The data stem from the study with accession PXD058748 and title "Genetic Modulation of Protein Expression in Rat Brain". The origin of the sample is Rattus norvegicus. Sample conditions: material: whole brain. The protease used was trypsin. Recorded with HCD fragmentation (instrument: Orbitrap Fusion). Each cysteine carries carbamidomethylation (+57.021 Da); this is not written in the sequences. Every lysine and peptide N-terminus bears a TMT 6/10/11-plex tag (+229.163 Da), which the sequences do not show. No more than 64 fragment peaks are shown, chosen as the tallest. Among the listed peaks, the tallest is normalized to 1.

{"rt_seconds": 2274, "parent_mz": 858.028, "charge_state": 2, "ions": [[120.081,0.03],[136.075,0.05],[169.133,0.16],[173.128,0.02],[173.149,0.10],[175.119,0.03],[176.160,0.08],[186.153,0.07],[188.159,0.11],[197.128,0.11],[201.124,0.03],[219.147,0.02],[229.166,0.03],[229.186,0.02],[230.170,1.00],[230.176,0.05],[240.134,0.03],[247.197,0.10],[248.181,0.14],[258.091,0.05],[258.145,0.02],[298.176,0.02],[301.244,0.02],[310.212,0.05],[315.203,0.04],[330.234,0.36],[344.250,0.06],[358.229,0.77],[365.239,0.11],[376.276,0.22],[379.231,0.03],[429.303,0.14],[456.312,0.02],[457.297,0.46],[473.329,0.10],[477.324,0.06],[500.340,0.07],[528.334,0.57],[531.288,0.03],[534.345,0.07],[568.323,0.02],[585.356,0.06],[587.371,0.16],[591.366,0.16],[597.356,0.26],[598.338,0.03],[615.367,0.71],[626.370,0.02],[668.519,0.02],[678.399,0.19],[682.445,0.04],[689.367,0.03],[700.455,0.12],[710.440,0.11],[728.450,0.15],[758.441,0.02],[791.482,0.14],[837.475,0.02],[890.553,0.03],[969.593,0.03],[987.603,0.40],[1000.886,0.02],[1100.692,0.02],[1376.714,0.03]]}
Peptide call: QVASIPVLSGGTK 99%
Formula: C71[13C]8H137N17[15N]2O22
Monoisotopic mass: 1714.0395 Da
Backbone bonds with an ion: 12 of 12
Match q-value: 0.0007
Source protein: Vacuolar protein sorting 13 homolog C (Vps13c, A0A8I5ZMR7)
Peak annotations: PV-28 internal 169.13, SI-28 internal 173.13, PV internal 197.13, SI internal 201.12, intact tag 230.17, VAS-18 internal 240.13, VAS internal 258.15, SIP internal 298.18, IPV internal 310.21, a1 330.23, b1 358.23, y1 376.28, a2 429.30, b2 457.30, y2 477.32, a3 500.34, b3 528.33, y3 534.35, y10-18^2 585.36, a4 587.37, y4 591.37, b4-18 597.36, b4-17 598.34, b4 615.37, y5 678.40, a5 700.46, b5-18 710.44, b5 728.45, y6 791.48, y7 890.55, y8-18 969.59, y8 987.60, y9 1100.69